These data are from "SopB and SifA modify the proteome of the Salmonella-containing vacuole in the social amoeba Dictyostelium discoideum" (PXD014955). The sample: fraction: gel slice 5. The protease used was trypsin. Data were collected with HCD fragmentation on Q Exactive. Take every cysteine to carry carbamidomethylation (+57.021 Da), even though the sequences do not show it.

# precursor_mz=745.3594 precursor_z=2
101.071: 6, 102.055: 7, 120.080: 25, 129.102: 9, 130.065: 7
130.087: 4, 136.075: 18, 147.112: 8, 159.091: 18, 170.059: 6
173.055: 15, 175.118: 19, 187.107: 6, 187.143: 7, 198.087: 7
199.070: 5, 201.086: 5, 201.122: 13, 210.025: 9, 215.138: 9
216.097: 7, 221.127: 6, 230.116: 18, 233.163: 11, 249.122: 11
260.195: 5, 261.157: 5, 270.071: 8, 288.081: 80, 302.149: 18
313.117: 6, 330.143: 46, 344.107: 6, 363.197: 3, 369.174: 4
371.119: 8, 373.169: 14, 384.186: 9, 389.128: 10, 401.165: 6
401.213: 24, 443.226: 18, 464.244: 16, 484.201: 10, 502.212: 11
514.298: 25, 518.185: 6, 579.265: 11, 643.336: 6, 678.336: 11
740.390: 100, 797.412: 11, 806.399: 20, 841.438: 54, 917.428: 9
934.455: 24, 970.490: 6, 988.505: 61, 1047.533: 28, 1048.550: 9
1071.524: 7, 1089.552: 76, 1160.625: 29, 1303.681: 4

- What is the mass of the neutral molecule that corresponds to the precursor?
  From (m/z − 1.00728) × 2 we get 1488.704 Da.

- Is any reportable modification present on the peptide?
  No.

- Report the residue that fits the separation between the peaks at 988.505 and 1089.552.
  Difference 101.047, in line with threonine (T) (residue mass 101.048).

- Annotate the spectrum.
  740.390 [y6] | 288.081 [b3] | 1089.552 [y9] | 988.505 [y8] | 841.438 [y7] | 514.298 [y4] | 120.080 [immonium F] | 401.213 [y3] | 175.118 [y1] | 173.055 [b2] | 373.169 [a4] | 502.212 [b5] | 249.122 [internal TF] | 484.201 [b5-H2O] | 384.186 [y3-NH3] | 215.138 [internal IT] | 270.071 [b3-H2O] | 187.143 [internal IT-CO] | 102.055 [immonium E] | 401.165 [b4] | 970.490 [y8-H2O] | 643.336 [y5] | 221.127 [internal TF-CO]

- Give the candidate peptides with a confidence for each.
  DGDITFTPELPER
Assignment confidence: secure

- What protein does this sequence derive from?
  Amine oxidase domain-containing protein (DDB_G0289265, Q54HR9, Dictyostelium discoideum), residues 252 to 264.

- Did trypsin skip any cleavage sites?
  No.